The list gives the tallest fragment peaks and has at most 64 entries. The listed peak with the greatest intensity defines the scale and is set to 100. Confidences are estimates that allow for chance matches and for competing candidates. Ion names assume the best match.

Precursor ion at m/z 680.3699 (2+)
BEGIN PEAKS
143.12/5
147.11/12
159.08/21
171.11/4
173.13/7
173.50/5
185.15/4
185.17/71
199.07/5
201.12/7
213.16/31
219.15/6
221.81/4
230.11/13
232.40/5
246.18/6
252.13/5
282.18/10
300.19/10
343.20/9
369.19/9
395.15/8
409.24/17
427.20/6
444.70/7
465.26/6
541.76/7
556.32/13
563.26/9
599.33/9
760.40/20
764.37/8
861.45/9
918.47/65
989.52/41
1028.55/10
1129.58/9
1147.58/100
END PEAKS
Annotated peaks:
- y1 +K, 147.11
- y2 +V, 246.18
- y3 +Y, 409.24
- y4 +F, 556.32
- y6 +GF, 760.40
- y7 +T, 861.45
- y8 +G, 918.47
- y9 +A, 989.52
- y11 +SA, 1147.58
- b2 +LV, 213.16
- b3 +S, 300.19
- y11-H2O, 1129.58
- b3-H2O, 282.18
- a2, 185.17
- internal-SAA, 230.11
Peptide: LVSAAGTGFFYVK [99%]
PTMs: none
Formula: C66H98N14O17
Calculated monoisotopic mass: 1358.7234 Da
Precursor error: +1.3 ppm
Intensity explained: 72%
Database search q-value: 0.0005
Neutral mass: 1358.725 Da
Stretches of unproven order: L1-V2, G8-F9

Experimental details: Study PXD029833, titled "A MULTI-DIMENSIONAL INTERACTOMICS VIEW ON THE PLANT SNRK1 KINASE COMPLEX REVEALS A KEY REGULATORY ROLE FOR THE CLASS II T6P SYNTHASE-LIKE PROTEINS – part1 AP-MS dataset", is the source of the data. The origin of the sample is Arabidopsis thaliana. Proteins were proteolysed with trypsin.